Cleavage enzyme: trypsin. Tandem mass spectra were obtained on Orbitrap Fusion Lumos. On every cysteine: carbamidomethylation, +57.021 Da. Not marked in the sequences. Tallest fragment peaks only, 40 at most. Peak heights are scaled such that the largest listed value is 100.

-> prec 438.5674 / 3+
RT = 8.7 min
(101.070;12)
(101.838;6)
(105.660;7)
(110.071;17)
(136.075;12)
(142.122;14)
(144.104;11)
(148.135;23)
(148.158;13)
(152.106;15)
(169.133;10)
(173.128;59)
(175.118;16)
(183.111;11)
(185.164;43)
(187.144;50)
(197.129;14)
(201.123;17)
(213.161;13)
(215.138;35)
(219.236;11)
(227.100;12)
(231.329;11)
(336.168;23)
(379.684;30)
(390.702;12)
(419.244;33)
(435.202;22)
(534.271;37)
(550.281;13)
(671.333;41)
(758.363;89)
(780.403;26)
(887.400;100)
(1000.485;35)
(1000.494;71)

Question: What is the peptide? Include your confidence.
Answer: LTVLESHDMLR
Chance of being right: 99%
Lower-ranked matches: n/a

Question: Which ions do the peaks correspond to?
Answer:
* 887.400 = y7+
* 758.363 = y6+
* 173.128 = internal TV-CO
* 187.144 = a2+
* 185.164 = internal VL-CO
* 671.333 = y5+
* 534.271 = y4+
* 1000.485 = y8+
* 215.138 = b2+
* 419.244 = y3+
* 379.684 = y6++
* 336.168 = y5++
* 435.202 = y7-H2O++
* 201.123 = internal TV
* 110.071 = H immonium
* 175.118 = y1+
* 197.129 = b2-H2O+
* 213.161 = internal VL
* 550.281 = y9++
* 183.111 = internal TV-H2O

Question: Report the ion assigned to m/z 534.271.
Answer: Ion: y4+. m/z: 534.271. Corresponds to the last 4 residues (DMLR), charge 1+.